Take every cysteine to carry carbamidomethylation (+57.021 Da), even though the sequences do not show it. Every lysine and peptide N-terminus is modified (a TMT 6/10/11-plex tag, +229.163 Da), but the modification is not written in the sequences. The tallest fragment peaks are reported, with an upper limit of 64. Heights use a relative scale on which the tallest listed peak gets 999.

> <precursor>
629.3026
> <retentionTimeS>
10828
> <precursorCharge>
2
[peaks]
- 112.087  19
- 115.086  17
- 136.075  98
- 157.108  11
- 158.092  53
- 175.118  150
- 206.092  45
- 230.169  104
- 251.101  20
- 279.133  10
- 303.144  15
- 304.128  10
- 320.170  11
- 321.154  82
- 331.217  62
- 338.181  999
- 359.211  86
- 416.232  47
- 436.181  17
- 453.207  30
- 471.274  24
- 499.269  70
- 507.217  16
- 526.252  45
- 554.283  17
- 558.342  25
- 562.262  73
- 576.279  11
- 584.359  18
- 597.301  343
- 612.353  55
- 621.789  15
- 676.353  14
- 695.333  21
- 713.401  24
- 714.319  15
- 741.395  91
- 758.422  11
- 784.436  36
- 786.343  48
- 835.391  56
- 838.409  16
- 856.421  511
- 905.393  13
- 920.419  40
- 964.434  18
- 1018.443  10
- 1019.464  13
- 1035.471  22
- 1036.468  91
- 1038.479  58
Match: EGM[Oxidation]LEDYR
How sure: very high, 99%
Lower-ranked matches: none found
PTMs: oxidation on M3
Precursor mass error: -0.3 ppm
Matched intensity: 80%
Bonds covered: 7 of 7
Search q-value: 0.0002
From protein: Kinesin-like protein FLA10 (FLA10, P46869)
Residues: 605-612
Observed mass: 1256.591 Da
Explained peaks:
- 112.087: immonium R-NH3
- 136.075: immonium Y
- 157.108: y1-H2O
- 158.092: y1-NH3
- 175.118: y1
- 230.169: cleaved tag
- 320.170: y2-H2O
- 321.154: y2-NH3
- 331.217: a1
- 338.181: y2
- 359.211: b1
- 416.232: b2
- 436.181: y3-NH3
- 453.207: y3
- 499.269: b3-CH4SO
- 597.301: prec-CH4SO(2+)
- 612.353: b4-CH4SO
- 676.353: b4
- 695.333: y5
- 741.395: b5-CH4SO
- 835.391: y7-CH4SO
- 856.421: b6-CH4SO
- 920.419: b6

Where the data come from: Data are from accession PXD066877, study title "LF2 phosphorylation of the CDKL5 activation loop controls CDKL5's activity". Sample origin: Chlamydomonas reinhardtii. Conditions of this sample: method: TMT 6-plex, Q Exactive Plus. The proteins had been digested by trypsin. Dissociation method: HCD.